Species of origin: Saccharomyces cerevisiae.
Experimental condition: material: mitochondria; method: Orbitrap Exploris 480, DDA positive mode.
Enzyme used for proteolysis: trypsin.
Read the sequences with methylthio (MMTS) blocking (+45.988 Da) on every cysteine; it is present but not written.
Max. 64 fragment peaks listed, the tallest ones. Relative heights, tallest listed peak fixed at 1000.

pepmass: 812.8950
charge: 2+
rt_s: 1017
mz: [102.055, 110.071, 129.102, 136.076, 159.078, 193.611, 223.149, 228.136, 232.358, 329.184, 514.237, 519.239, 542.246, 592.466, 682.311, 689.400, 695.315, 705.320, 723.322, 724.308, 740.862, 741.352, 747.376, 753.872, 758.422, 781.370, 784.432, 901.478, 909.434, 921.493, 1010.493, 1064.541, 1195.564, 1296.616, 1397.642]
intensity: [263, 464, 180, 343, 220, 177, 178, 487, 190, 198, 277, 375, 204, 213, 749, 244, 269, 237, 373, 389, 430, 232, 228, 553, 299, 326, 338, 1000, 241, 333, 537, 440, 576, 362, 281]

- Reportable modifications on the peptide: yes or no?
  Nope.

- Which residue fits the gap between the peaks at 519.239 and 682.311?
  Subtraction gives 163.072, which matches the residue mass of tyrosine (Y) (163.063).

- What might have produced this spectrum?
  LNTTGQTQVYNEEK [secure, 99%]

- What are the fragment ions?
  imm(E) = 102.06 | y1-H2O = 129.10 | imm(Y) = 136.08 | b2 = 228.14 | b3 = 329.18 | y4 = 519.24 | y5 = 682.31 | y6 = 781.37 | y7 = 909.43 | y8 = 1010.49 | y10 = 1195.56 | y11 = 1296.62 | y12 = 1397.64

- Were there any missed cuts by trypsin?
  No missed cleavages.